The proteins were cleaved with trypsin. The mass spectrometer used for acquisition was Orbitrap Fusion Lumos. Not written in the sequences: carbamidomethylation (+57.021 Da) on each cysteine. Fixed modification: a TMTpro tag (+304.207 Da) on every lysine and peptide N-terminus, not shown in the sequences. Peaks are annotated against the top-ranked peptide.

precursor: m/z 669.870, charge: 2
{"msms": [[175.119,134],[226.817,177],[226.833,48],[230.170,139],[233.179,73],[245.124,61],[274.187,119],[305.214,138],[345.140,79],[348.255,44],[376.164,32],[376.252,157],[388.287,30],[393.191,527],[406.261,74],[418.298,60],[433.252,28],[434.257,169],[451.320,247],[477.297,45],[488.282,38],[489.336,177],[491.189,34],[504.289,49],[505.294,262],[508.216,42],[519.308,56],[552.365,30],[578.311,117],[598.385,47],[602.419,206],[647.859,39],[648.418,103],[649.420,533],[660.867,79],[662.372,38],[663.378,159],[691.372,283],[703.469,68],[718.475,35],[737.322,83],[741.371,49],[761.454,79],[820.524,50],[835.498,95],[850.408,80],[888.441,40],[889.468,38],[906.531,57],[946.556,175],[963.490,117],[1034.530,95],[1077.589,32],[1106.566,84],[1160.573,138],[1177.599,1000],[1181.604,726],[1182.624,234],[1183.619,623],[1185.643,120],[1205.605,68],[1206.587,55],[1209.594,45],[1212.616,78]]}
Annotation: 175.119 y1 +R; 393.191 y3 +MS; 508.216 y4 +D; 737.322 y6 +TQ; 850.408 y7 +I; 963.490 y8 +L; 376.252 b1 +A; 489.336 b2 +L; 602.419 b3 +I; 703.469 b4 +T; 946.556 b6 +QD; 1077.589 b7 +M; 245.124 y2-NH3; 376.164 y3-NH3; 491.189 y4-NH3; 348.255 a1; 660.867 precursor-H2O++; 345.140 TQD internal; 305.214 intact tag
Top candidate: ALITQDMSR
Match probability: 0.99
Modifications: only the fixed ones; Chemical formula: C50[13C]7H100N14[15N]2O18S; Calculated mass: 1337.7298 Da; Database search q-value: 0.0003; Precursor neutral mass: 1337.725 Da